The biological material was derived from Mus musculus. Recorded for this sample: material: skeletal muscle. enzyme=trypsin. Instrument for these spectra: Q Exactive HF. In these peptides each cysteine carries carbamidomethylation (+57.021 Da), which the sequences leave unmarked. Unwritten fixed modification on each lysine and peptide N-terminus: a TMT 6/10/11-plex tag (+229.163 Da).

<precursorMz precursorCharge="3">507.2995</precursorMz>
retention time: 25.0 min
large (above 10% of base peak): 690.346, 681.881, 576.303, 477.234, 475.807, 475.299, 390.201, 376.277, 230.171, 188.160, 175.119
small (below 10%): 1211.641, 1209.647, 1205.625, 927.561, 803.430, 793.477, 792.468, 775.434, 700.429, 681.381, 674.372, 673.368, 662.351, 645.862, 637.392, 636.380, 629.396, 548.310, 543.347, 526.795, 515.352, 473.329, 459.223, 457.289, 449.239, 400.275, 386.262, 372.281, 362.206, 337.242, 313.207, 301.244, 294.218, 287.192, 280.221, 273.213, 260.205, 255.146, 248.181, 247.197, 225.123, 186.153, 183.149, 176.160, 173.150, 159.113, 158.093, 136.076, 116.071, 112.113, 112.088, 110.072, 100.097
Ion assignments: 175.119 y1, 390.201 b1, 477.234 b2, 576.303 b3, 690.346 b4, 803.430 b5, 158.093 y1-NH3, 515.352 y2-NH3, 629.396 y3-NH3, 700.429 y4-NH3, 927.561 y6-NH3, 459.223 b2-H2O, 362.206 a1, 449.239 a2, 548.310 a3, 662.351 a4, 775.434 a5, 543.347 int ANK, 112.088 imm R-NH3, 230.171 whole tag
Call: CSVNLANKR (confidence 99%)
Modifications: only the fixed ones | Molecular formula: C58[13C]8H116N18[15N]2O18S | Theoretical neutral mass: 1518.8706 Da | Explained intensity: 51% | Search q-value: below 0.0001 | Protein: Four and a half LIM domains protein 1 (Fhl1, P97447) | Residues: 255-263